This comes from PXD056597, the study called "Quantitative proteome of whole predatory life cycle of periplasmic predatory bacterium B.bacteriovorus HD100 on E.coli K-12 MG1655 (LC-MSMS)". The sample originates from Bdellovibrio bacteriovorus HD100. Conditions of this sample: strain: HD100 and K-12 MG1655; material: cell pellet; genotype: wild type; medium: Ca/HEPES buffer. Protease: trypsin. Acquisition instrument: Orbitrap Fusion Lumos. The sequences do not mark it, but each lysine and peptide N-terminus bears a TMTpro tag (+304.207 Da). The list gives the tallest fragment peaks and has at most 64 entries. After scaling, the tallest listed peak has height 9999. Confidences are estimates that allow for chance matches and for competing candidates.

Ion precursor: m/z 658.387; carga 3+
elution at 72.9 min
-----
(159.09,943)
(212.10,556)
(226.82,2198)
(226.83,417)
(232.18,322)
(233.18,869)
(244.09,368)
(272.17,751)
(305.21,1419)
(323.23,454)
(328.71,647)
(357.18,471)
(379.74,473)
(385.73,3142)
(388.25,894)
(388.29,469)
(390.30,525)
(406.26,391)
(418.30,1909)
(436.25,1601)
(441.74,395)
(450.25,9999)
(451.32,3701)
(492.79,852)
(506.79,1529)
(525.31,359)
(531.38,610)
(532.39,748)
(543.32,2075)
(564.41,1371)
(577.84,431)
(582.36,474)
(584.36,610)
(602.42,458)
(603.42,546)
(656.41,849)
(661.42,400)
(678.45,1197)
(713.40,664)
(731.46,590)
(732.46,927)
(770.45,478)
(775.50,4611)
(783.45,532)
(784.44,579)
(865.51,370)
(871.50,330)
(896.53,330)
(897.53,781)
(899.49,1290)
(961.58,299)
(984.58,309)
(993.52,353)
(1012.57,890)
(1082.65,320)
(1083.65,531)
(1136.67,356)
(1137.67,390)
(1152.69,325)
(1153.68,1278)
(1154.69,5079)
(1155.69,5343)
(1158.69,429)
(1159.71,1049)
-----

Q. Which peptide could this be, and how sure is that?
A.
1. THINEIWPNLK - secure, 99%

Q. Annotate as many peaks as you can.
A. 451.32 [y1], 564.41 [y2], 678.45 [y3], 775.50 [y4], 388.25 [y4 2+], 961.58 [y5], 784.44 [y10 2+], 406.26 [b1], 543.32 [b2], 272.17 [b2 2+], 656.41 [b3], 328.71 [b3 2+], 770.45 [b4], 385.73 [b4 2+], 899.49 [b5], 450.25 [b5 2+], 1012.57 [b6], 506.79 [b6 2+], 661.42 [y3-NH3], 379.74 [y4-NH3 2+], 525.31 [b2-H2O], 441.74 [b5-NH3 2+], 871.50 [a5], 984.58 [a6], 212.10 [internal PN], 244.09 [internal NE], 357.18 [internal INE], 159.09 [W immonium], 305.21 [intact tag]

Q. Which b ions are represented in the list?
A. b1, b2, b3, b4, b5 and b6.

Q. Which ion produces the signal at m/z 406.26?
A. Identity of m/z 406.26: b1 - the first residue (T), charge 1+.

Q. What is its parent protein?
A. Putative auxin-regulated protein (Bd1990, Q6MLL7), residues 237 to 247.

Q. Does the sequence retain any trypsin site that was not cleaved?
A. Missed cleavages: none.